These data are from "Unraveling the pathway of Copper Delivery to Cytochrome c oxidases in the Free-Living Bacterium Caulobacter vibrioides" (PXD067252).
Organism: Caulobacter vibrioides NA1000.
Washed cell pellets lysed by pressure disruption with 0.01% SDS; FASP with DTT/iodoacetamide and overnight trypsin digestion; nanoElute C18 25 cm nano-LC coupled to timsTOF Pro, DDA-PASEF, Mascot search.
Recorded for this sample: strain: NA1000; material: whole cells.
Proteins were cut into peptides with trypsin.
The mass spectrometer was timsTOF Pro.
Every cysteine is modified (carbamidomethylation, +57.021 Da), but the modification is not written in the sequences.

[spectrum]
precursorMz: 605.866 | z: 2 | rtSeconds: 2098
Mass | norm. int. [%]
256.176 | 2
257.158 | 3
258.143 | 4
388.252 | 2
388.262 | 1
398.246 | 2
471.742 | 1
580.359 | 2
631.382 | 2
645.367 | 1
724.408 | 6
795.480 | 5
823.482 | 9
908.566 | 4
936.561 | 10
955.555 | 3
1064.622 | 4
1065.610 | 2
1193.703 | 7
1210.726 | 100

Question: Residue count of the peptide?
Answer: 11 amino acid residues.

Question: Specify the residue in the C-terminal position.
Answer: K = lysine.

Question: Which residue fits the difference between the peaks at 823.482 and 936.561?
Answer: gap=113.079; residue=leucine or isoleucine (L/I); residue mass=113.084

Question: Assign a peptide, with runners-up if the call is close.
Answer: VRPQVSGVIQK (confident)

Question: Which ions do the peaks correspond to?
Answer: y3 388.252; y6 631.382; y9 955.555; b2 256.176; b5 580.359; b7 724.408; b8 823.482; b9 936.561; b10 1064.622; y2-NH3 258.143; a8 795.480; a9 908.566; prec 1210.726

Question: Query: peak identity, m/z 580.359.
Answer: At m/z 580.359: b5, corresponding to the first 5 residues (VRPQV), charge 1+.

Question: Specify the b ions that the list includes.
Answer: b2, b5, b7, b8, b9 and b10.

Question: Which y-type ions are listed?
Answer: y3, y6 and y9.